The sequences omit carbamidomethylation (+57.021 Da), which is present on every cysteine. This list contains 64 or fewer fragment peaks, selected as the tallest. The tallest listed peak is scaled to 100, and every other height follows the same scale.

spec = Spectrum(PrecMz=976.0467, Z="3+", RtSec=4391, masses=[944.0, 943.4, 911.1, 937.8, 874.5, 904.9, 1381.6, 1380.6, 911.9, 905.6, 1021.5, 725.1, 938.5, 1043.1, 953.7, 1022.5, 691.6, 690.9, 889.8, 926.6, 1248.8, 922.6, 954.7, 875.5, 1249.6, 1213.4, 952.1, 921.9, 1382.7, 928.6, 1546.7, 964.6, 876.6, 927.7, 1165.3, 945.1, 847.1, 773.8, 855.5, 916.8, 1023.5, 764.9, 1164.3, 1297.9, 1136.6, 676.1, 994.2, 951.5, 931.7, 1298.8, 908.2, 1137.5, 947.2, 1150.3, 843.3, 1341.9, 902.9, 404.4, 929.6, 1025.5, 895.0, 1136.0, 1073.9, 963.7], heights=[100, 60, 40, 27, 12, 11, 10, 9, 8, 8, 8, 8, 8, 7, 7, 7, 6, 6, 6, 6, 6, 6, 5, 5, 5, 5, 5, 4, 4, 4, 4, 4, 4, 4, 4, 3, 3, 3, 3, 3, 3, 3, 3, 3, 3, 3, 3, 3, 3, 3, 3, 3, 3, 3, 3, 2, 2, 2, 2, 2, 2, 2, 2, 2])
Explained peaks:
* 404.4 = b4+
* 725.1 = b14-H3PO4++
* 847.1 = b16-H3PO4++
* 874.5 = y8+
* 875.5 = y8+ 13C
* 911.1 = b9-H3PO4+
* 943.4 = precursor-H3PO4+++
* 994.2 = y18-H3PO4++
* 1021.5 = y9+
* 1022.5 = y9+ 13C
* 1025.5 = b10-H3PO4+
* 1043.1 = y18++
* 1136.6 = y10+
* 1137.5 = y10+ 13C
* 1150.3 = y20++
* 1341.9 = b25-H3PO4++
* 1380.6 = y12+
* 1546.7 = b14+
Best match: M(ox)GQAGS(ph)TIS(ph)NSHAQPFDFPDDSQNAK (tentative, 50%) / M(ox)GQAGS(ph)TISNS(ph)HAQPFDFPDDSQNAK (doubtful, 25%) / M(ox)GQAGST(ph)IS(ph)NSHAQPFDFPDDSQNAK (doubtful, 5%) / M(ox)GQAGS(ph)T(ph)ISNSHAQPFDFPDDSQNAK (doubtful, 5%)
Observed mass: 2925.118 Da

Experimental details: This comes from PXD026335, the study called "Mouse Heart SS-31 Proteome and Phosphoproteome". Species of origin: Mus musculus. The sample: material: heart; extract: phosphopeptide enrichment (Fe-IMAC); method: LTQ Orbitrap Velos, CID ion trap MS/MS. Protease for the digest: trypsin. For these spectra the fragmentation method was CID. MS2 resolution: low (0.5 m/z tolerance).